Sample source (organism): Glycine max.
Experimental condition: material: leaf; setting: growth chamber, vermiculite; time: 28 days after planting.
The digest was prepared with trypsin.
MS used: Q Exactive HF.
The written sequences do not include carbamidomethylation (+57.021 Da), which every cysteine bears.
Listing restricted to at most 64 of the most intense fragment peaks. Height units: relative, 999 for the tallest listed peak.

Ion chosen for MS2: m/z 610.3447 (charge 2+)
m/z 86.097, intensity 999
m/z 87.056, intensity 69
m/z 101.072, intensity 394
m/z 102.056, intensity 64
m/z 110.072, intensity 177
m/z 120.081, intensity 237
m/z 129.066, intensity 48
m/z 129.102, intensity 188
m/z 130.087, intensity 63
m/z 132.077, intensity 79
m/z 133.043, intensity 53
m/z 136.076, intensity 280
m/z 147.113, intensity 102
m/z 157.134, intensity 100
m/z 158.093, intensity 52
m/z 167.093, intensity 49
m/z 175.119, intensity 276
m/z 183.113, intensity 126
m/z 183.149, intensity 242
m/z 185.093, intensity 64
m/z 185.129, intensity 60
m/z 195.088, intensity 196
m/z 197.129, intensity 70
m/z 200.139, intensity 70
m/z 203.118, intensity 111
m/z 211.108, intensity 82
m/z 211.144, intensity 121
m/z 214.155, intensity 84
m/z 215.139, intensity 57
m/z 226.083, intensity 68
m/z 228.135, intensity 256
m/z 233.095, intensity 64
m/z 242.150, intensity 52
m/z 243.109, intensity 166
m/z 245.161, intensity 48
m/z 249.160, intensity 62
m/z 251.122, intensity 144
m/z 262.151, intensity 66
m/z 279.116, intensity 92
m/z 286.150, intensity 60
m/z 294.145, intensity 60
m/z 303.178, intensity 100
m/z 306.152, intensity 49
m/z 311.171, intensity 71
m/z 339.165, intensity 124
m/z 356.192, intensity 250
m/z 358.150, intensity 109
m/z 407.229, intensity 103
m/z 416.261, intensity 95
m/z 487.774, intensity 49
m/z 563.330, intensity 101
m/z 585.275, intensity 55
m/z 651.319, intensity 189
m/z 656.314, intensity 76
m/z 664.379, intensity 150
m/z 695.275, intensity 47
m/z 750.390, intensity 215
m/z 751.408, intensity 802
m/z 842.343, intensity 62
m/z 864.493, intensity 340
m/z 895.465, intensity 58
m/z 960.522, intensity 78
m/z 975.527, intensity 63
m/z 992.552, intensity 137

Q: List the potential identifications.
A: LNQISTFIQR (99%)

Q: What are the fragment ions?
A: immonium L/I at 86.097, y6 at 751.408, immonium Q at 101.072, y7 at 864.493, y1 at 175.119, b2 at 228.135, b3 at 356.192, immonium F at 120.081, int(NQ) at 243.109, y5 at 664.379, y8 at 992.552, b3-NH3 at 339.165, y4 at 563.330, y2 at 303.178, y3 at 416.261, int(QI-CO) at 214.155, b2-NH3 at 211.108, a2 at 200.139, immonium N at 87.056, y8-NH3 at 975.527, y2-NH3 at 286.150, y1-NH3 at 158.093, int(QI) at 242.150, y8-H2O^2 at 487.774

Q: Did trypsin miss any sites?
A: None.

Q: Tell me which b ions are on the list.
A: b2 and b3.